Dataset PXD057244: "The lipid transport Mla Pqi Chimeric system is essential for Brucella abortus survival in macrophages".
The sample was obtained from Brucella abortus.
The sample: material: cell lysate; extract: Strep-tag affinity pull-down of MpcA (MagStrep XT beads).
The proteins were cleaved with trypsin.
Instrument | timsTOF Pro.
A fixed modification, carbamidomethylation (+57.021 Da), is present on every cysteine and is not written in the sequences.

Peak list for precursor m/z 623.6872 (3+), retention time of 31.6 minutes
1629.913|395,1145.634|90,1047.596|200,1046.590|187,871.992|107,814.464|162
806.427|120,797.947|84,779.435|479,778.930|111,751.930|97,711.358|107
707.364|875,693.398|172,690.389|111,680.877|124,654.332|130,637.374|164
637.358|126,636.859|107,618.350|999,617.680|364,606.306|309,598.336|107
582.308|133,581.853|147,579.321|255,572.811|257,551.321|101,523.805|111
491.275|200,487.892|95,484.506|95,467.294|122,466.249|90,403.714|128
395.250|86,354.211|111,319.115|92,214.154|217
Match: QIAGNLKPGAIVTDVGSTK
Confidence: 99%
Modifications: none
Chemical formula: C81H141N23O27
Calculated mass: 1868.0367 Da
Mass error: +1.6 ppm
Intensity explained: 55%
Protein match: prephenate dehydrogenase (tyrC, Q57AR6)
Position in protein: 85-103
Species: Brucella abortus
Order taken from the database: Q1-I2, G4-N5, P8-I11, V15-K19
Matched peaks: 214.154: a2, 354.211: b7-H2O 2+, 403.714: y8 2+, 466.249: b5-H2O, 491.275: y5, 523.805: b11-NH3 2+, 572.811: y12 2+, 579.321: b6-H2O, 581.853: b12 2+, 606.306: y6, 617.680: prec-H2O 3+, 636.859: y13 2+, 637.358: y13 2+ isotope, 680.877: b14-H2O 2+, 693.398: y14 2+, 707.364: y7, 778.930: y16 2+, 806.427: y8, 814.464: y17 2+, 1046.590: b11-NH3, 1047.596: b11-NH3 isotope